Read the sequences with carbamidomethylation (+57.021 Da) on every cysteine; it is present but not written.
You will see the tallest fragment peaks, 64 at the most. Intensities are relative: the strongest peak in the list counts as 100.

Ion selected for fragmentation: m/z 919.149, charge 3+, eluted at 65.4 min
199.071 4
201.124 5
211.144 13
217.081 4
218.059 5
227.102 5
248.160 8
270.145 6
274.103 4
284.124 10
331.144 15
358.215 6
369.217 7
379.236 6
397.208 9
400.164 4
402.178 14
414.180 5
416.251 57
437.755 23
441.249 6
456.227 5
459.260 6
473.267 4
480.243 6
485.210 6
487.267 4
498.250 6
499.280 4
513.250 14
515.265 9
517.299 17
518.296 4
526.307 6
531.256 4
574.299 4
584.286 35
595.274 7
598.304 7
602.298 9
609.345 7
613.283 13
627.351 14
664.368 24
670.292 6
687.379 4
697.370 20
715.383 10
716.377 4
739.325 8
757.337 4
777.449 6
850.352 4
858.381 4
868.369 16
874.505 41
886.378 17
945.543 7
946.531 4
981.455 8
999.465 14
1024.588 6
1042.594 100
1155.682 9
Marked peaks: 248.16 y2; 416.25 y4; 517.30 y5; 664.37 y6; 777.45 y7; 874.51 y8; 437.76 y8 2+; 945.54 y9; 1042.59 y10; 1155.68 y11; 201.12 b2; 531.26 b5; 602.30 b6; 715.38 b7; 1024.59 y10-H2O; 400.16 b4-H2O; 513.25 b5-H2O; 584.29 b6-H2O; 697.37 b7-H2O; 574.30 a6; 199.07 internal-TD-H2O; 211.14 internal-LP; 217.08 internal-TD; 218.06 internal-CG; 227.10 internal-PE; 270.15 internal-TPA; 274.10 internal-TDG; 284.12 internal-PEG; 331.14 internal-CGL; 358.22 internal-PIF; 379.24 internal-LPAP; 397.21 internal-LPEG; 402.18 internal-CGLA; 459.26 internal-PIFT; 526.31 internal-PAPIF; 613.28 internal-PEGLTD; 627.35 internal-PAPIFT
Peptide call: TVCGLALPEGLTDGSELPAPIFTPATK - 99%
Modifications: only the fixed ones | Formula: C123H199N29O40S | Theoretical neutral mass: 2754.4150 Da | Bond coverage: 13 of 26 | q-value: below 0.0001 | Stretches of unproven order: T1-V2, C3-L5, P8-E16, P24-A25, T26-K27

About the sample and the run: In terms of species, the sample is from Streptomyces peucetius subsp. caesius. Peptides were generated by digestion with trypsin. The measurements used Q Exactive HF as the mass spectrometer and HCD for fragmentation.